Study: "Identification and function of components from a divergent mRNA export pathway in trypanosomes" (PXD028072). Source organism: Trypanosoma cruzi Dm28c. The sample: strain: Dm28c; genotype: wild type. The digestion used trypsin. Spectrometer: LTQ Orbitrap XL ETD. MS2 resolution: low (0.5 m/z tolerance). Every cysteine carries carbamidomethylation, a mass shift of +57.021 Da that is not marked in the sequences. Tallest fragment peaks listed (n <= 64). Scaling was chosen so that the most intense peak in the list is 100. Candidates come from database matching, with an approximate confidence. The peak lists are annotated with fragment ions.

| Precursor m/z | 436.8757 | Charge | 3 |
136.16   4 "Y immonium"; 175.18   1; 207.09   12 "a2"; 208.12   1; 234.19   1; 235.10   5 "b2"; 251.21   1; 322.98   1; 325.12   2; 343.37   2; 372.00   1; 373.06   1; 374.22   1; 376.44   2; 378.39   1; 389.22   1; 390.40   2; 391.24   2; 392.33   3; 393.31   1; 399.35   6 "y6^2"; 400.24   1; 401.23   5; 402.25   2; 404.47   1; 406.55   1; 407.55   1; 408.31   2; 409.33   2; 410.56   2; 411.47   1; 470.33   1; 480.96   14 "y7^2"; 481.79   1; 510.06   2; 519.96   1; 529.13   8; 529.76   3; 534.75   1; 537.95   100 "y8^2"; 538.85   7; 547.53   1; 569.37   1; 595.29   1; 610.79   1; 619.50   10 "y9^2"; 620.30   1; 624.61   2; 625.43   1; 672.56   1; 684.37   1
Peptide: AYNYLDHAWR, 99%
Monoisotopic mass: 1307.6047 Da
Explained intensity: 65%
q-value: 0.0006
Organism: Trypanosoma cruzi
Precursor neutral mass: 1307.605 Da
Order not shown by the fragments: L5-R10